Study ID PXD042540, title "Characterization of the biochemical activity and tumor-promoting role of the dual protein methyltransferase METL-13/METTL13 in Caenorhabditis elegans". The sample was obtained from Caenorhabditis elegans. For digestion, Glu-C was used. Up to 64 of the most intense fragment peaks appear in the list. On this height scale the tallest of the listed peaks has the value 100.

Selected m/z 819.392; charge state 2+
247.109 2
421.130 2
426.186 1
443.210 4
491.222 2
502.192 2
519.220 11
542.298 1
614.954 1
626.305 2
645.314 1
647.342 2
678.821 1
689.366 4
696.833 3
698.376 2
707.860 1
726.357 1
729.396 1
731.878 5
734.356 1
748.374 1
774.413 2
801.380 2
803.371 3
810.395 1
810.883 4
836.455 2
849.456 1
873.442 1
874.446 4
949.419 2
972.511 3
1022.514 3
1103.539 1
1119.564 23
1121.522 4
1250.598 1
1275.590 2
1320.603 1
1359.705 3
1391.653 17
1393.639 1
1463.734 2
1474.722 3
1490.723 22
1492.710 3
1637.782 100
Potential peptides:
#1 VSSNMPWFKGWAVE, high, 99%
Mods: none
Elemental formula: C77H108N18O20S
Calculated monoisotopic mass: 1636.7708 Da
Bonds covered: 7 of 13
Taxon: Caenorhabditis elegans
Observed mass: 1636.769 Da
Stretches of unproven order: V1-N4, W7-F8, K9-W11
Identified fragments:
m/z 502.19: b5-NH3
m/z 519.22: b5
m/z 689.37: y6
m/z 810.40: prec-H2O++
m/z 810.88: prec-NH3++
m/z 949.42: b8
m/z 1022.51: y8
m/z 1119.56: y9
m/z 1250.60: y10
m/z 1320.60: b11
m/z 1391.65: b12
m/z 1490.72: b13
m/z 1637.78: prec